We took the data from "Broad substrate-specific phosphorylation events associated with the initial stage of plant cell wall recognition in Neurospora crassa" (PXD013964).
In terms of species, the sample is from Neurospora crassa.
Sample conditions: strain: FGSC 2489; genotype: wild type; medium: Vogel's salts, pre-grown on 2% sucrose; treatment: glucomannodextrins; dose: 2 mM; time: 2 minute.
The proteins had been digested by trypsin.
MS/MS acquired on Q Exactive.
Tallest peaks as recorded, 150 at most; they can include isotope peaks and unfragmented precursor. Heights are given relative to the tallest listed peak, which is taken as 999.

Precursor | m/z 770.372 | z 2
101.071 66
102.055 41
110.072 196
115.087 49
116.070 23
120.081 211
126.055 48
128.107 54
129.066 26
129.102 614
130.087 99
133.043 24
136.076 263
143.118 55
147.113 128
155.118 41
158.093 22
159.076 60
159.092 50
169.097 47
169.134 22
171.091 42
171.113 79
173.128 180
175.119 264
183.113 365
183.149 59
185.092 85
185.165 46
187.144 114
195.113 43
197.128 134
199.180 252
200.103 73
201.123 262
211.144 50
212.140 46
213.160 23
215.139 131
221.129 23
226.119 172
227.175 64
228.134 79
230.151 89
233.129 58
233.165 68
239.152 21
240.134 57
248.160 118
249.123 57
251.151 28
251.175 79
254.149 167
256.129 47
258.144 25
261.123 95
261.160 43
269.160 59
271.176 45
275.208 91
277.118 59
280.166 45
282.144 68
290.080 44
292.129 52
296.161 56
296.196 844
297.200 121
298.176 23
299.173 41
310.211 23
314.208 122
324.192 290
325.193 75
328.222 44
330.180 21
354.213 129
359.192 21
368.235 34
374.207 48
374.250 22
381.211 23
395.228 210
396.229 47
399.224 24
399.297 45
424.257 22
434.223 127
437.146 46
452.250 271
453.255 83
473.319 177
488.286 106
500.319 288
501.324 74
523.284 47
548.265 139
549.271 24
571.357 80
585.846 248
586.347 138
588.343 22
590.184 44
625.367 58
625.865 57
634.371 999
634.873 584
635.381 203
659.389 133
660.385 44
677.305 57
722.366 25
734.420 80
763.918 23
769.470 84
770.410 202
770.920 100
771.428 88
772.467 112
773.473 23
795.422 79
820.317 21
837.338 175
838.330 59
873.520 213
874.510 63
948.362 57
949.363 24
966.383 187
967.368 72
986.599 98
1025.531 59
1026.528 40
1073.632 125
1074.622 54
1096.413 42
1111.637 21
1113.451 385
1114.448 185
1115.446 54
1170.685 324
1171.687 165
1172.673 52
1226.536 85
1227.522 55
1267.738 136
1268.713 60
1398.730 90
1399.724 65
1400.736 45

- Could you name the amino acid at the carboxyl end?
  That is lysine (K).

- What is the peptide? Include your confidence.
  VTLIFEC(+57.02)ENGETK (99%)

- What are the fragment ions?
  - 147.11: y1
- 248.16: y2
- 434.22: y4
- 548.27: y5
- 677.31: y6
- 837.34: y7
- 966.38: y8
- 1113.45: y9
- 1226.54: y10
- 201.12: b2
- 314.21: b3
- 129.10: y1-H2O
- 130.09: y1-NH3
- 230.15: y2-H2O
- 359.19: y3-H2O
- 820.32: y7-NH3
- 948.36: y8-H2O
- 1096.41: y9-NH3
- 183.11: b2-H2O
- 296.20: b3-H2O
- 173.13: a2
- 310.21: internal TLI-H2O
- 328.22: internal TLI
- 437.15: internal FEC(+57.02)
- 102.06: imm. E
- 120.08: imm. F
- 133.04: imm. C(cam)
- 297.20: b3-H2O isotope
- 549.27: y5 isotope
- 949.36: y8-H2O isotope
- 1114.45: y9 isotope
- 1115.45: y9 2nd isotope